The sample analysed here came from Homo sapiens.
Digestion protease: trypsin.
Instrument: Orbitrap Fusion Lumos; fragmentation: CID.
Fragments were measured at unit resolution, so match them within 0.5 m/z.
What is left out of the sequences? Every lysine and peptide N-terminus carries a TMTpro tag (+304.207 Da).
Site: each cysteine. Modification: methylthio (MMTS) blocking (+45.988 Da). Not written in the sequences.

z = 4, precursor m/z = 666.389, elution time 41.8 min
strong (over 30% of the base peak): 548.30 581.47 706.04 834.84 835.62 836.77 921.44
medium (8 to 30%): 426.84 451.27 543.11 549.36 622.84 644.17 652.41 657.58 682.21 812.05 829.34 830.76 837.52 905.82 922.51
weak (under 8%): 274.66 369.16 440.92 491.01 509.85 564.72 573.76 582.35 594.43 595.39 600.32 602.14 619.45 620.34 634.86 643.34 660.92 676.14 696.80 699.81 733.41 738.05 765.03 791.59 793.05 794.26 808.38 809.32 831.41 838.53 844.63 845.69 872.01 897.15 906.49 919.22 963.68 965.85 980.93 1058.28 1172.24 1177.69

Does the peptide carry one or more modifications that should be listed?
Modifications to report: none.

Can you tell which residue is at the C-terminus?
That is lysine (K).

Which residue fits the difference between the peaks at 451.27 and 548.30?
Gap 97.03: proline (P), residue mass 97.05.

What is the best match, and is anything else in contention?
KDENKVDGMNAPK
Assignment confidence: confident

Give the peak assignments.
581.47 is b7 3+ | 706.04 is b11 3+ | 548.30 is y2 | 921.44 is y6 | 682.21 is b10 3+ | 426.84 is b2 2+ | 644.17 is b9 3+ | 922.51 is y6 isotope | 549.36 is y2 isotope | 543.11 is b6 3+ | 905.82 is y11 2+ | 451.27 is y1 | 1058.28 is b11 2+ | 619.45 is y3 | 733.41 is y4